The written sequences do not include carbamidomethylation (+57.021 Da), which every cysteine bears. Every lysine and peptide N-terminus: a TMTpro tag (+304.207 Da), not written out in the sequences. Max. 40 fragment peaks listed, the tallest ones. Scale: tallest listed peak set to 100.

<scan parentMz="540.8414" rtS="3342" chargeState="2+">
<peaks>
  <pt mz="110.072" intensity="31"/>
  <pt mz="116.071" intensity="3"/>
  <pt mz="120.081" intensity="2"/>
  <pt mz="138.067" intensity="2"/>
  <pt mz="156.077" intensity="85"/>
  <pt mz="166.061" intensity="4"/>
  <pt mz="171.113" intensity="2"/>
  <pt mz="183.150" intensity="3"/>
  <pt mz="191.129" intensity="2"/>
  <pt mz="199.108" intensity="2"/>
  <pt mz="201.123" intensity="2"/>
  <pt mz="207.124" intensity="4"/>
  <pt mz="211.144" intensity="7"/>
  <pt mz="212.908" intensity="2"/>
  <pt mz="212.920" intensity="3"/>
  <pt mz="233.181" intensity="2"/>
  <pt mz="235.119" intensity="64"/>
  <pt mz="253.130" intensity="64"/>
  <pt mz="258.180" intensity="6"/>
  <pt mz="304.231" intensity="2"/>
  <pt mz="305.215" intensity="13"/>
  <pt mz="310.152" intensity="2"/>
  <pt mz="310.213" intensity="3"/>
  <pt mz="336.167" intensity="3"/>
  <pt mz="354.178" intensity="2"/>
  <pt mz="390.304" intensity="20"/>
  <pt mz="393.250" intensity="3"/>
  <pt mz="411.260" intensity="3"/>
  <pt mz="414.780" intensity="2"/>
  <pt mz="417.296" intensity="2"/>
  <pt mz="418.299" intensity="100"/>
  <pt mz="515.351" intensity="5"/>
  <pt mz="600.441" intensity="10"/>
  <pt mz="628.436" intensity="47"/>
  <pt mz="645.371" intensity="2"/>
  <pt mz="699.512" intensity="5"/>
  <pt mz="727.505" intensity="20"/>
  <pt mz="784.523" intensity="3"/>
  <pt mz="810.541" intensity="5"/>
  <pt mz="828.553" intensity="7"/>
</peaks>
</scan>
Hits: {"LPLVTPH": "99%"}
Chemical formula: C45[13C]7H86N10[15N]2O12; Calculated monoisotopic mass: 1079.6664 Da; Mass error: +1.7 ppm; Share of listed intensity explained: 92%; Bonds covered: 6 of 6; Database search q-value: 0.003; Source protein: 26S proteasome regulatory subunit 4 (PSMC1, P62191); Taxon: Homo sapiens; Peptide ends: one end was not made by the enzyme
Marked peaks: H immonium at 110.072, y1-18 at 138.067, y1 at 156.077, int. TP-28 at 171.113, int. PL-28 at 183.150, int. TP at 199.108, int. VT at 201.123, int. PL at 211.144, y2-18 at 235.119, y2 at 253.130, intact tag at 305.215, int. PLV at 310.213, y3-18 at 336.167, y3 at 354.178, a1 at 390.304, int. PLVT at 411.260, b1 at 418.299, b2 at 515.351, a3 at 600.441, b3 at 628.436, y6-18 at 645.371, a4 at 699.512, b4 at 727.505, b5-18 at 810.541, b5 at 828.553

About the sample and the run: Organism of origin: Homo sapiens. Thermal proteome profiling of 20 childhood B cell precursor acute lymphoblastic leukemia cell lines was used to detect functional proteoform groups from peptide melting curves and to link proteoform thermal stability to drug sensitivity. Each TMTpro 16-plex set combines eight heating temperatures (41–63 °C) of two cell lines and was deeply fractionated by HiRIEF before LC-MS/MS. Recorded for this sample: material: cells; health: childhood B cell precursor acute lymphoblastic leukemia; extract: soluble protein after heat treatment; fraction: 55. Proteins were digested with trypsin. Acquired on Q Exactive HF with HCD.